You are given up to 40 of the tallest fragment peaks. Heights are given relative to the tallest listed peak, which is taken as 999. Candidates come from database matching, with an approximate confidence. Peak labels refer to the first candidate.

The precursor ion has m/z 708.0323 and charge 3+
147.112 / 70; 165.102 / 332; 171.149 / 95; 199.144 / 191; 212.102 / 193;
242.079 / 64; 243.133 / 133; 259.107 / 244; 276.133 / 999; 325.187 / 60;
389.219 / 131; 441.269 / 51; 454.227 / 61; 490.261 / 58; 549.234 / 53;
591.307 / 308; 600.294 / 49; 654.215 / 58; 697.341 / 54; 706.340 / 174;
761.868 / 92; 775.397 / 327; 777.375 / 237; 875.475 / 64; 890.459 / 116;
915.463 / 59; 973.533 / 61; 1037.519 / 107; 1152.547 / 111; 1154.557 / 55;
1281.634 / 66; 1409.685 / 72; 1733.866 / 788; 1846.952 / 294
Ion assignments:
- 147.112: y1+ +K
- 490.261: y5+
- 591.307: y6+ +T
- 706.340: y7+ +D
- 777.375: y8+ +A
- 890.459: y9+ +L
- 1037.519: y10+ +F
- 1152.547: y11+ +D
- 1409.685: y13+ +EK
- 1733.866: y16+ +PNL
- 1846.952: y17+ +L
- 276.133: b2+ +FQ
- 389.219: b3+ +L
- 915.463: y17-NH3++
- 259.107: b2-NH3+
- 212.102: internal-PN
- 243.133: internal-LE
- 325.187: internal-LPN
- 454.227: internal-PNLE
Interpretation: FQLPNLEKDFLADTGNATK [99%]
Mods: none
Explained intensity: 72%
Cleavages seen: 11 of 18
Species: Flavobacterium johnsoniae
Precursor neutral mass: 2121.075 Da
Order taken from the database: F1-Q2, P4-L6, E7-K8, G15-T18

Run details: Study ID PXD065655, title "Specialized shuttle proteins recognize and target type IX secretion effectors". Source organism: Flavobacterium johnsoniae. enzyme=trypsin. The mass spectrometer used for acquisition was Q Exactive Plus. Charge deconvolution was applied to those fragments whose charge was readable.